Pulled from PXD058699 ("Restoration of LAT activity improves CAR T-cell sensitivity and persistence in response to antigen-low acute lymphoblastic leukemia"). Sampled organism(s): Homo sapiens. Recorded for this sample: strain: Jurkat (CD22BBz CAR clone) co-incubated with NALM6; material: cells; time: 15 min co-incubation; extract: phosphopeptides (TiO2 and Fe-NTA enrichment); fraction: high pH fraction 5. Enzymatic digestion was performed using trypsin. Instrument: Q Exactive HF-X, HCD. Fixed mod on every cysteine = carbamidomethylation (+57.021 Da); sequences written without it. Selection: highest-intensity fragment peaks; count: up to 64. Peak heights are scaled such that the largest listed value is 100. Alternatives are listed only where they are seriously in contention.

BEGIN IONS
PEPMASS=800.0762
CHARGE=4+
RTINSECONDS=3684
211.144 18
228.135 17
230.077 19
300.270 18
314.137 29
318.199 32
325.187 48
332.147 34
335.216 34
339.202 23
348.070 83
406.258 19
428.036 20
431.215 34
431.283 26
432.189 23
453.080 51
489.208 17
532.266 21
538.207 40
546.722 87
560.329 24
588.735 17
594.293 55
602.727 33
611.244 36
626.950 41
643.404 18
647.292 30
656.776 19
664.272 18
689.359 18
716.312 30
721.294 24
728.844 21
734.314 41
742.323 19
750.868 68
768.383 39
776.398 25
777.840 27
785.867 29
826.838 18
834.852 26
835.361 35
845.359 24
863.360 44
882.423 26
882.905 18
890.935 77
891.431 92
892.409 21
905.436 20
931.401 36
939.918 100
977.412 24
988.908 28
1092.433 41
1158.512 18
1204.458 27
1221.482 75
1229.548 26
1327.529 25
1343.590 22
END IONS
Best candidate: GHHVTDSENDEPLNLNAS(+79.97)DS(+79.97)ESEELHR(+6.02), strong
Molecular formula: C116[13C]6H189N39O58P2
Monoisotopic mass: 3196.2715 Da
Precursor mass error: +1.3 ppm
Explained intensity: 57%
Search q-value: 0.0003
Taxon: Homo sapiens
Residues whose order the peaks leave open: G1-H3, P12-L13, N14-S20, H26-R27
Peak identities: y2 318.20, y3 431.28, y4 560.33, y5 689.36, y6 776.40, y7 905.44, y16 2+ 988.91, b3 332.15, b4 431.22, b5 532.27, b6 647.29, b7 734.31, b8 863.36, b8 2+ 432.19, b9 977.41, b9 2+ 489.21, b10 1092.43, b10 2+ 546.72, b11 1221.48, b11 2+ 611.24, b13 2+ 716.31, y11-H3PO4 1327.53, y11-H3PO4 2+ 664.27, y12-H3PO4 2+ 721.29, y13-H3PO4 2+ 777.84, y14-H3PO4 2+ 834.85, y16-H3PO4 2+ 939.92, b3-H2O 314.14, b8-H2O 845.36, b10-NH3 2+ 538.21, b11-NH3 1204.46, b11-NH3 2+ 602.73, PL internal 211.14, LN internal 228.14, ND internal 230.08, PLN internal 325.19, y14-H3PO4 2+ isotope 835.36